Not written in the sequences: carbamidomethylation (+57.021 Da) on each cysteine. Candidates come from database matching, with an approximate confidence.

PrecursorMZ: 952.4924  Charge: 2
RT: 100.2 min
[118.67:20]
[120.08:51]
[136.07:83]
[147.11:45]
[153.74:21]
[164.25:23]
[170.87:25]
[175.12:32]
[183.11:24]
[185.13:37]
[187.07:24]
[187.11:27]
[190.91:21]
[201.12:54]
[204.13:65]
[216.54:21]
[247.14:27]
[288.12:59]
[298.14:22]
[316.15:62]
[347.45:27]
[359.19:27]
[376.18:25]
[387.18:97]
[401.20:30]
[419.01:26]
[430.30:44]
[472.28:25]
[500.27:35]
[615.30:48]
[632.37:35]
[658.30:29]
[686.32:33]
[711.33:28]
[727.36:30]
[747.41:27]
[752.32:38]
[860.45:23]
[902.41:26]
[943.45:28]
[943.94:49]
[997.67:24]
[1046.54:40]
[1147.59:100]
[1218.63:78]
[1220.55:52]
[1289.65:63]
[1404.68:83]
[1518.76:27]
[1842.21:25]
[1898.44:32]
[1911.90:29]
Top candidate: VTDALDAATDAIDAMLLGK
Certainty: 0.99
Chemical formula: C81H138N20O30S
Theoretical neutral mass: 1902.9608 Da
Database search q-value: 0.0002
Order taken from the database: V1-T2, D10-I12, A14-M15
What each peak is:
ion	m/z
y1	147.11
b2-H2O	183.11
internal-AL	185.13
internal-DA	187.07
y2-NH3	187.11
b2	201.12
y2	204.13
internal-TDA	288.12
b3-H2O	298.14
b3	316.15
a4	359.19
b4	387.18
internal-TDAL	401.20
y4	430.30
b5	500.27
b6	615.30
y6	632.37
b7	686.32
y7	747.41
y10	1046.54
y11	1147.59
y12	1218.63
y13	1289.65
y14	1404.68

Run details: The sample was sourced from Marchantia polymorpha. Sample details: run type: fraction series; material: thallus with rhizoids; pooled conditions: Tak-1, Tak-2, Mpfer-1, Mpmri-1; extract: strong cation exchange fractionation; fraction: SCX fraction 7. Enzyme used for proteolysis: trypsin. Fragment spectra were generated by HCD and measured on Q Exactive Plus.